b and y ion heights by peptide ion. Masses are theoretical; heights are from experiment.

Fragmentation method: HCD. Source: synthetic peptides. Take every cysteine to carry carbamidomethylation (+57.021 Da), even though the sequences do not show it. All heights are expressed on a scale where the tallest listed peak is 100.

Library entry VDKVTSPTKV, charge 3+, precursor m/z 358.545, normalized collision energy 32
118.086 11 y1
215.103 11 b2
222.644 36 y4 2+
246.181 100 y2
343.198 44 b3
347.229 41 y3
442.266 11 b4
444.282 98 y4
487.779 4 y9 2+
531.314 25 y5
543.314 7 b5
630.346 3 b6
632.361 43 y6
731.430 28 y7

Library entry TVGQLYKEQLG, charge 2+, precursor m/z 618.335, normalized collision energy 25
189.123 34 y2
201.123 77 b2
258.145 9 b3
317.182 4 y3
386.203 21 b4
446.225 2 y4
460.248 5 b8 2+
489.766 3 y8 2+
499.287 30 b5
518.277 10 y9 2+
524.277 32 b9 2+
567.811 3 y10 2+
574.320 22 y5
580.819 18 b10 2+
662.351 23 b6
737.383 50 y6
850.467 37 y7
919.488 7 b8
978.525 3 y8
1035.547 100 y9
1047.547 48 b9

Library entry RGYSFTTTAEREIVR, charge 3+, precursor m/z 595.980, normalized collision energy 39
175.119 100 y1
274.187 9 y2
336.711 25 y5 2+
356.674 5 b6 2+
377.193 7 b3
387.271 18 y3
401.233 2 y6 2+
436.751 7 y7 2+
464.225 39 b4
487.275 5 y8 2+
493.241 5 b9 2+
516.314 23 y4
537.799 5 y9 2+
588.323 5 y10 2+
611.294 39 b5
635.812 14 b11 2+
661.857 7 y11 2+
700.334 30 b12 2+
705.373 16 y12 2+
712.341 16 b6
756.876 18 b13 2+
786.904 9 y13 2+
806.410 14 b14 2+
813.389 9 b7
815.415 34 y14 2+
914.437 7 b8
985.474 5 b9
1114.516 5 b10

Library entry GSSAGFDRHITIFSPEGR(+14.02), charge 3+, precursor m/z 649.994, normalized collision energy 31
145.061 8 b2
189.135 7 y1
232.093 4 b3
236.629 6 y4 2+
246.156 16 y2
303.130 2 b4
375.199 2 y3
458.207 28 b9 2+
472.251 35 y4
514.749 22 b10 2+
559.283 44 y5
565.273 43 b11 2+
585.817 2 y10 2+
621.815 15 b12 2+
663.867 20 y11 2+
695.349 6 b13 2+
706.352 68 y6
721.381 15 y12 2+
738.865 5 b14 2+
778.348 6 b8
794.915 23 y13 2+
819.436 34 y7
823.426 100 y14 2+
851.913 1 b16 2+
858.944 43 y15 2+
902.460 39 y16 2+
915.407 29 b9
920.484 55 y8
1028.491 6 b10
1033.568 4 y9
1129.538 4 b11
1242.623 1 b12